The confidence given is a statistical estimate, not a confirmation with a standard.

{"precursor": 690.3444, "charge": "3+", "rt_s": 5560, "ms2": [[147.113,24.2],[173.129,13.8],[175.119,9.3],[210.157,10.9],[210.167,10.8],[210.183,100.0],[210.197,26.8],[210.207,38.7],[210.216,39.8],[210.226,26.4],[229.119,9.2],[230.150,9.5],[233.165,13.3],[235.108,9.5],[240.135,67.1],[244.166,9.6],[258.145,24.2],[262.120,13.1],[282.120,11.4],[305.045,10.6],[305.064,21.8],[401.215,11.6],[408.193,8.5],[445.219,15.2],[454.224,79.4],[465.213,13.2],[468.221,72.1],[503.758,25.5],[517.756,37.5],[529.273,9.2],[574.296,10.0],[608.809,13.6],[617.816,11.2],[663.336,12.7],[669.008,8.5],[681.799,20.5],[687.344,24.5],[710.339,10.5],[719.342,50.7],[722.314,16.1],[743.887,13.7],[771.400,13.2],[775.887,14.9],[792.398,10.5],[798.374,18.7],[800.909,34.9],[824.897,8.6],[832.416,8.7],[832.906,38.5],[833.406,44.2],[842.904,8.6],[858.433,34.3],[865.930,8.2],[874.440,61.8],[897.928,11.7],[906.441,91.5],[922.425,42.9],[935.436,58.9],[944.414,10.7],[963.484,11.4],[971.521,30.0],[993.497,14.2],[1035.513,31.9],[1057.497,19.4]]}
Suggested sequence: no peptide assigned
Observed mass: 2068.011 Da

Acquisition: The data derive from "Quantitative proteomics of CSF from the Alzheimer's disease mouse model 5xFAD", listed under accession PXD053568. Sample organism: Mus musculus. Experimental condition: material: cerebrospinal fluid. The protease here was trypsin. Tandem mass spectra were obtained on Q Exactive HF by means of HCD fragmentation.